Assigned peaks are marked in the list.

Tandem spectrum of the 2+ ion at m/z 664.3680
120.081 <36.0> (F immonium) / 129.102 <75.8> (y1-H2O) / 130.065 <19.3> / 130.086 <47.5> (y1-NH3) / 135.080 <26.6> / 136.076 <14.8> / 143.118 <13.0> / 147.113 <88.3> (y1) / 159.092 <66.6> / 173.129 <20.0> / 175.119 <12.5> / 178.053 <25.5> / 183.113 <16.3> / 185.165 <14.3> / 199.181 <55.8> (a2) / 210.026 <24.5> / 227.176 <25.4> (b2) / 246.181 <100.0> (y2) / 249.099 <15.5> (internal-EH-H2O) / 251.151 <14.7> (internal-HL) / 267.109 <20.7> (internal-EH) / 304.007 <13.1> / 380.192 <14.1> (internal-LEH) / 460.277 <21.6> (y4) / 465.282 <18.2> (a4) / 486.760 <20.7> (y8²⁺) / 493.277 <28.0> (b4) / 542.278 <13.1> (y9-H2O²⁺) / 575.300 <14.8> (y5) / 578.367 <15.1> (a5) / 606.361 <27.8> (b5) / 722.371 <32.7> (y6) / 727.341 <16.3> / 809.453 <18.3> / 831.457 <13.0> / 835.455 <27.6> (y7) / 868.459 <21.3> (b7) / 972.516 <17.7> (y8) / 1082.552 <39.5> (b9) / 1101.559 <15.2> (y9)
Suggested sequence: LLEHLFDVDVK - 0.99
Modified residues: none | Formula: C62H98N14O18 | Error: +2.3 ppm | Backbone bonds with an ion: 8 of 10 | Precursor neutral mass: 1326.721 Da

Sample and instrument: The sample material stems from Homo sapiens. Recorded for this sample: material: oocyte (single cell); time: germinal vesicle stage; treatment: none (immature). Proteins were cut into peptides with trypsin. The measurements used Q Exactive HF as the mass spectrometer and HCD for fragmentation.